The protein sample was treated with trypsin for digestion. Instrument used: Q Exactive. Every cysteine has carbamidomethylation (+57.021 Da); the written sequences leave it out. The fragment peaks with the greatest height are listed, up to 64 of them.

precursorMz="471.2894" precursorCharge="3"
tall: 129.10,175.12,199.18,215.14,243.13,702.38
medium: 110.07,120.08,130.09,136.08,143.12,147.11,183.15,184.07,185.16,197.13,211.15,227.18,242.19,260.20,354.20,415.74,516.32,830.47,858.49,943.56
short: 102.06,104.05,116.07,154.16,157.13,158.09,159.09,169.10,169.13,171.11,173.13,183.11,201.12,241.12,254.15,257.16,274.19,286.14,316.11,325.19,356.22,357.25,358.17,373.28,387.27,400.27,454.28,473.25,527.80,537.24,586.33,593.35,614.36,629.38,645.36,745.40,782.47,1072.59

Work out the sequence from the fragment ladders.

The precursor ion at m/z 471.2894 carries charge 3+, so its neutral mass is 1410.846 Da.

y series, C-terminal end first, starting from the mass of water plus a proton (19.018):
y1 175.12: +156.10 = R
y2 274.19: +99.07 = V
y3 387.27: +113.08 = L/I
y4 516.32: +129.05 = E
y5 645.36: +129.04 = E
y6 702.38: +57.02 = G
y7 830.47: +128.09 = K
y8 943.56: +113.09 = L/I
y9 1072.59: +129.03 = E
From the last y ion to the whole peptide (MH+): 339.26 = a stretch of undetermined residues

Putting the steps together: [gap 339.26]ELKGEELVR. This is not a full sequence. Each L may be isoleucine.

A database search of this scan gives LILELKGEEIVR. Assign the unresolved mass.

339.26 Da is LIL, whose residues add up to 339.252.
The whole peptide comes to 1410.845 Da, against 1410.846 measured.

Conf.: 0.99
Fragment annotation:
102.06: imm(E)
158.09: y1-NH3
175.12: y1
199.18: a2
227.18: b2
257.16: y2-NH3
274.19: y2
316.11: internal GEE
356.22: internal ILE
387.27: y3
415.74: y7²⁺
516.32: y4
527.80: y9-H2O²⁺
593.35: y10²⁺
645.36: y5
702.38: y6
830.47: y7
943.56: y8
1072.59: y9